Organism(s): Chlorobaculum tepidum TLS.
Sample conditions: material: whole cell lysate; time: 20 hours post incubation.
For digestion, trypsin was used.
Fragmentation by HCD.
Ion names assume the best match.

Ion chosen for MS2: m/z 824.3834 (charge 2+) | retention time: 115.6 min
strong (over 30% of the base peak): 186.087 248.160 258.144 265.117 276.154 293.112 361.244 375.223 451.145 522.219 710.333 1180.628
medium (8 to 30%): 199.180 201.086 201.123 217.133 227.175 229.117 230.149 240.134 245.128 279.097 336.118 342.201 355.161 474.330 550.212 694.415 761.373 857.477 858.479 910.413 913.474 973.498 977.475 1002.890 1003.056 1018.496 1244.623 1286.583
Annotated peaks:
ion	m/z
b2	186.087
int DDYG	451.145
y2	248.160
y3	361.244
int DYG	336.118
y2-H2O	230.149
y4	474.330
y6	694.415
y7	857.477
Ranked matches:
1) GQLDM[+15.9949]DDYGYILTK (90%)
PTMs: oxidation on M5
Calculated monoisotopic mass: 1646.7498 Da
Mass error: +1.5 ppm
Backbone bonds with an ion: 6 of 13
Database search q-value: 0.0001
Protein: Thioredoxin reductase (trxB, Q8KE48)
Species: Chlorobaculum tepidum